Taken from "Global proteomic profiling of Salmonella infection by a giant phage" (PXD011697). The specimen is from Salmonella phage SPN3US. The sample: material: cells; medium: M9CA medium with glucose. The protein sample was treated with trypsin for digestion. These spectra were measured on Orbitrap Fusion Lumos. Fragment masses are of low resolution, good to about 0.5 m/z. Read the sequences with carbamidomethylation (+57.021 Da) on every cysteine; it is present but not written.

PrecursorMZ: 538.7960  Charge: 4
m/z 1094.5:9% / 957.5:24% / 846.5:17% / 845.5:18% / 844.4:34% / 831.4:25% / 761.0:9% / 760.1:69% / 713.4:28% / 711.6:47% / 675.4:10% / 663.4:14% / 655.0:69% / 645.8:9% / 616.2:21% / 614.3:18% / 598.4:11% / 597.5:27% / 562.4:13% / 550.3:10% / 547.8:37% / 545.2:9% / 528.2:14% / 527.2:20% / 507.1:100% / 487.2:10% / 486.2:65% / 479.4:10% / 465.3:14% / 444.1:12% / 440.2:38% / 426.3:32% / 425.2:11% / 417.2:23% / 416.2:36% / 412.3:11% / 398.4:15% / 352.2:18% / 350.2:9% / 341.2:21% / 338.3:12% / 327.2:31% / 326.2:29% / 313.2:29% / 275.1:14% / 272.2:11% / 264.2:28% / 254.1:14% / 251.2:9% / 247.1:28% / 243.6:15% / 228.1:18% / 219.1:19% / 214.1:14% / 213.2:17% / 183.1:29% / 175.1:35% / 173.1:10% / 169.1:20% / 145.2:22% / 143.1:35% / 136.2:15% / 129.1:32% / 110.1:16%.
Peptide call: QYGITAPIDVHLMVKPVDR
Chance of being right: 99%
Formula: C97H158N26O27S
Calculated monoisotopic mass: 2151.1510 Da
Fragment assignments: {"175.1": "y1", "486.2": "y4", "243.6": "y4++", "614.3": "y5", "713.4": "y6", "957.5": "y8", "479.4": "y8++", "1094.5": "y9", "547.8": "y9++", "597.5": "y10++", "711.6": "y12++", "760.1": "y13++", "507.1": "y13+++", "275.1": "b2-NH3", "444.1": "b4-H2O", "545.2": "b5-H2O", "264.2": "a2", "645.8": "b12-H2O++ or y11-H2O++", "655.0": "y11++ or b12++", "844.4": "y7 or b8", "110.1": "immonium H", "136.2": "immonium Y", "487.2": "y4 iso1"}